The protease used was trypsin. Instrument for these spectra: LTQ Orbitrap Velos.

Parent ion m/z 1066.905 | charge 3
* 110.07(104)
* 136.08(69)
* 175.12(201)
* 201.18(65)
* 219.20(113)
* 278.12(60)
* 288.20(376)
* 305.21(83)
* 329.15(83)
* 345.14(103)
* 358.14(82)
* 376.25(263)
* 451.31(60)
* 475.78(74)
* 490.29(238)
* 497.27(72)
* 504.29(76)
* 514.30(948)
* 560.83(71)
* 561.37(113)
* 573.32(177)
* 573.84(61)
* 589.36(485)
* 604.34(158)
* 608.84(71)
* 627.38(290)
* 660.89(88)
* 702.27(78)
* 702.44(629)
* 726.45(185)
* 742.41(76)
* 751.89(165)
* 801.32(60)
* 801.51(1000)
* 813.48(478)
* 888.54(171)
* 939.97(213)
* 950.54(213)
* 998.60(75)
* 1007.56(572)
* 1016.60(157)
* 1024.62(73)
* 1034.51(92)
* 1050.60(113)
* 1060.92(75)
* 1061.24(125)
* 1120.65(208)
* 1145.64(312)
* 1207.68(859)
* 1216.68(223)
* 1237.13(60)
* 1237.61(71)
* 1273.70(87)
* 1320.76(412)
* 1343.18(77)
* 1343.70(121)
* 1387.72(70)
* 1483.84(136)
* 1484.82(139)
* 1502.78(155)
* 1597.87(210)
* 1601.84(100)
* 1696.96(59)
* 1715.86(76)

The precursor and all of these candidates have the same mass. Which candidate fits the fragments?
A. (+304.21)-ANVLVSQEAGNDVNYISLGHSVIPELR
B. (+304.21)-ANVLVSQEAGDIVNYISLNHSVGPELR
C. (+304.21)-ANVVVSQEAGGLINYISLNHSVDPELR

The peptide is (+304.21)-ANVLVSQEAGNDVNYISLGHSVIPELR (A). Totals of matched b and y ions: 32 for A, 13 for B and 6 for C.

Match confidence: confident
Assigned peaks:
801.51	b5
514.30	y4
1207.68	y11
702.44	b4
1007.56	y9
589.36	b3
813.48	y7
1320.76	y12
288.20	y2
1145.64	b8
627.38	y5
376.25	b1
490.29	b2
1216.68	b9
950.54	y8
1597.87	y14
1120.65	y10
175.12	y1
726.45	y6
888.54	b6
604.34	y11^2
1016.60	b7
1502.78	b12
1483.84	y13
1061.24	p-NH3^3
561.37	a3
110.07	immonium H
345.14	int SQE
1601.84	b13
660.89	y12^2
1273.70	b10
329.15	int QEA
305.21	intact tag
504.29	y9^2
742.41	y13^2
998.60	b7-H2O
475.78	y8^2
497.27	y4-NH3
560.83	y10^2
136.08	immonium Y
1237.13	b21^2